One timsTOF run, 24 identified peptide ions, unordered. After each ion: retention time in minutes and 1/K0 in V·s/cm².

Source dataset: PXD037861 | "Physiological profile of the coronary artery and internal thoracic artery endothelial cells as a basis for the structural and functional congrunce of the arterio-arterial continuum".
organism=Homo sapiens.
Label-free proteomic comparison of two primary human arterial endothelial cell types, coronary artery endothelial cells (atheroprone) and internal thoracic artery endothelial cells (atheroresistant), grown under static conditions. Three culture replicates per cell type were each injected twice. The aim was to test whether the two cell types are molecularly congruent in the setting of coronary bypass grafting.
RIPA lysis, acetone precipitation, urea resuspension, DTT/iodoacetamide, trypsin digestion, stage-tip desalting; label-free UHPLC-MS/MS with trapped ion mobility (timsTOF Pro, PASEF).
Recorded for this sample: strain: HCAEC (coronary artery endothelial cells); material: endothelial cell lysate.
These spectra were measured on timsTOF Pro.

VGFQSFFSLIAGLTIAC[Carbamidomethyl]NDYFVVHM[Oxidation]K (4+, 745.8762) RT 47.2 min; 1/K0 = 0.985
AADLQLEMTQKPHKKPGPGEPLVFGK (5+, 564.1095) RT 19.8 min; 1/K0 = 0.908
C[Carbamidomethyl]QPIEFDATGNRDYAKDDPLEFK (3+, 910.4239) RT 26.5 min; 1/K0 = 1.035
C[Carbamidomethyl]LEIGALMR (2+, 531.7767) RT 27.4 min; 1/K0 = 0.866
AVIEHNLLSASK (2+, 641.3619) RT 15.1 min; 1/K0 = 0.979
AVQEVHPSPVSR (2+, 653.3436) RT 9.1 min; 1/K0 = 0.967
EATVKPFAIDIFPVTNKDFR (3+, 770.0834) RT 34.0 min; 1/K0 = 1.059
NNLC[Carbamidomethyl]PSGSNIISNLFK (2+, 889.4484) RT 36.1 min; 1/K0 = 1.150
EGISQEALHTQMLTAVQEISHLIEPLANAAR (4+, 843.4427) RT 46.9 min; 1/K0 = 1.067
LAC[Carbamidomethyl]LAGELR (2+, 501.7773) RT 18.7 min; 1/K0 = 0.856
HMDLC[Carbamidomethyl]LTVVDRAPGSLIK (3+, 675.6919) RT 28.6 min; 1/K0 = 0.992
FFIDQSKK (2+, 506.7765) RT 13.1 min; 1/K0 = 0.862
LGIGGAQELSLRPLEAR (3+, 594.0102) RT 27.9 min; 1/K0 = 0.917
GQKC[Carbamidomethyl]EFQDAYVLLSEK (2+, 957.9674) RT 27.8 min; 1/K0 = 1.156
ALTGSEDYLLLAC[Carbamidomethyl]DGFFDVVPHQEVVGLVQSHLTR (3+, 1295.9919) RT 45.1 min; 1/K0 = 1.268
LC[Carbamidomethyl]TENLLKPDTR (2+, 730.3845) RT 17.6 min; 1/K0 = 1.048
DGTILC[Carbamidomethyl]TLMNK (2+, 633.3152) RT 29.6 min; 1/K0 = 0.937
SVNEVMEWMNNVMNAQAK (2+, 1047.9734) RT 42.4 min; 1/K0 = 1.191
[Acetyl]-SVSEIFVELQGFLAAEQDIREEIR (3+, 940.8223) RT 47.5 min; 1/K0 = 1.160
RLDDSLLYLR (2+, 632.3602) RT 25.7 min; 1/K0 = 0.987
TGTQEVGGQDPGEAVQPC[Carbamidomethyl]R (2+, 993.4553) RT 12.8 min; 1/K0 = 1.115
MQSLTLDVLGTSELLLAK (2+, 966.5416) RT 44.5 min; 1/K0 = 1.204
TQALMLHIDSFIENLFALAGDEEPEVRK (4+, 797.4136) RT 47.1 min; 1/K0 = 1.006
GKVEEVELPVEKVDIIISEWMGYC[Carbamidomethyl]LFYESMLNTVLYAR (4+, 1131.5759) RT 47.4 min; 1/K0 = 1.057